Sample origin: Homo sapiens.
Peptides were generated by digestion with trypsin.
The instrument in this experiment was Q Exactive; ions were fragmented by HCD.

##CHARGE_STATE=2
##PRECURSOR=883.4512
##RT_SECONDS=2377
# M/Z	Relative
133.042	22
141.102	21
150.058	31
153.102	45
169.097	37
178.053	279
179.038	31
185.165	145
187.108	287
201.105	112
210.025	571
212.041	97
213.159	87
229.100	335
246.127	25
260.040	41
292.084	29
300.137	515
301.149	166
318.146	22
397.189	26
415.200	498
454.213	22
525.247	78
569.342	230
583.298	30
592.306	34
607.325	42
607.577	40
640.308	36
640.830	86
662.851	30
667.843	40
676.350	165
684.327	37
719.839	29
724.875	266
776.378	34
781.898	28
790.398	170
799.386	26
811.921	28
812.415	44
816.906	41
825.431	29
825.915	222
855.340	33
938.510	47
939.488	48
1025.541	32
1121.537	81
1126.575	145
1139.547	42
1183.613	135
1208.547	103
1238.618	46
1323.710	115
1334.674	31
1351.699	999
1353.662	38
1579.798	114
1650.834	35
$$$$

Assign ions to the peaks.
187.11  y2+ +AP
318.15  y3+ +M
415.20  y4+ +P
583.30  y6+ +PA
640.31  y7+ +G
1353.66  y14+
213.16  b2+ +IV
569.34  b5+ +AER
938.51  b9+
1025.54  b10+ +S
1126.58  b11+ +T
1183.61  b12+ +G
592.31  b12++
640.83  b13++ +P
1351.70  b14+ +A
676.35  b14++
724.88  b15++ +P
1579.80  b16+ +M
790.40  b16++
1650.83  b17+ +A
825.92  b17++
169.10  y2-H2O+
300.14  y3-H2O+
397.19  y4-H2O+
1334.67  b14-NH3+
667.84  b14-NH3++
781.90  b16-NH3++
816.91  b17-H2O++
185.17  a2+
1323.71  a14+
201.11  internal-PM-CO
229.10  internal-PM

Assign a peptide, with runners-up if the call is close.
IVAERPGTNSTGPAPMAP
Confidence in the match: 99%

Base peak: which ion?
The peak at m/z 1351.699 is b14+: the first 14 residues (IVAERPGTNSTGPA), charge 1+.

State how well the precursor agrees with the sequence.
Expected m/z 883.4487; deviation +2.8 ppm.

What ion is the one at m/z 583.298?
The ion y6+ gives the peak at m/z 583.298; it corresponds to the last 6 residues (PAPMAP), charge 1+.